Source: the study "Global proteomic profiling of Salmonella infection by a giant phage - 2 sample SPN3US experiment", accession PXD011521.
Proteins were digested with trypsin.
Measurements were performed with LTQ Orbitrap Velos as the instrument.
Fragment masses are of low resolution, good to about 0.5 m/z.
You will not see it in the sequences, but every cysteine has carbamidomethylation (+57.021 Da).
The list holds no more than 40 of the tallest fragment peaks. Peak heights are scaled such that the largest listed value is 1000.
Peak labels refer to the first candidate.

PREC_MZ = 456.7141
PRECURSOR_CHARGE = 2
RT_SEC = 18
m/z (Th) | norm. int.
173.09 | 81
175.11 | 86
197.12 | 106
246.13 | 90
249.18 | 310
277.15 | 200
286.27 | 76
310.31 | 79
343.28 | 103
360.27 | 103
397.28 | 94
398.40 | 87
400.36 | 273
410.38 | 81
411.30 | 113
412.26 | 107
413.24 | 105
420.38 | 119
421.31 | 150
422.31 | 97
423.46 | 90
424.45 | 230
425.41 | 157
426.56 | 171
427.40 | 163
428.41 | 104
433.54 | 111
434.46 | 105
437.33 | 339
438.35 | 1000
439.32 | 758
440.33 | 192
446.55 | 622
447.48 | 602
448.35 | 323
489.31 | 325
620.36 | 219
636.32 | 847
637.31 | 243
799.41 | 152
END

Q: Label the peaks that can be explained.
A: 175.11 -> y_1 | 249.18 -> a_2 | 277.15 -> b_2 | 360.27 -> y_3 | 400.36 -> y_6++ | 489.31 -> y_4 | 636.32 -> y_5 | 637.31 -> y_5 13C | 799.41 -> y_6

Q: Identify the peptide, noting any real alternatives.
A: IYM(+15.99)EQGR [secure, 99%]

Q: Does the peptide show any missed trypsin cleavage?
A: No, none.